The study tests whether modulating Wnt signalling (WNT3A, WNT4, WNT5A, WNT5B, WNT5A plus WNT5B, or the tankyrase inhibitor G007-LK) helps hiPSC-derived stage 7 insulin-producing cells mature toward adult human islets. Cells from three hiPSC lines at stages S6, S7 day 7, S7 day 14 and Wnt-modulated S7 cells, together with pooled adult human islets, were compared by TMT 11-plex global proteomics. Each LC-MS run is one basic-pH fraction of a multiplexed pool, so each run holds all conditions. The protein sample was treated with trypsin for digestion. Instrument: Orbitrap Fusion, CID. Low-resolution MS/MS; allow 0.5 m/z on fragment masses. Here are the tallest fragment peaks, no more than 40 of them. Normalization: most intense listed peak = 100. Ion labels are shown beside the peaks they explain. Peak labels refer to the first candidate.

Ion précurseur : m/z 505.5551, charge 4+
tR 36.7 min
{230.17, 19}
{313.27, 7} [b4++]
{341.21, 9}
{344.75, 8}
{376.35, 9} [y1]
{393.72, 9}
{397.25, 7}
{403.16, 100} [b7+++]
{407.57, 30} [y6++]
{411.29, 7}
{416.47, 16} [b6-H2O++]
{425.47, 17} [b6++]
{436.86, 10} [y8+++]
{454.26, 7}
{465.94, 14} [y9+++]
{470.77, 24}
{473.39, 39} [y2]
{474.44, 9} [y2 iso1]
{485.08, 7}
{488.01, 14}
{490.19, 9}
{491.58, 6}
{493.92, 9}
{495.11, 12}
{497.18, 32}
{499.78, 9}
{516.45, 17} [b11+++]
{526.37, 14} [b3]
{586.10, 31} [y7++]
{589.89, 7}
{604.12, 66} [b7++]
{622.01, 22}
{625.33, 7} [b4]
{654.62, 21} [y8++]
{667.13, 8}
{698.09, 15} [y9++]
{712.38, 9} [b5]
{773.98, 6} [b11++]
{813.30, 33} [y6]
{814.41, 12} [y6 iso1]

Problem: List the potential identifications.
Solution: [TMT6plex]-APQVSHK[TMT6plex]PGGEPK[TMT6plex] (99%)

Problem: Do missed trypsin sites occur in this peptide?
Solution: No, none.

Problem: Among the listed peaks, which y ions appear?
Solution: y1, y2, y6, y7, y8 and y9.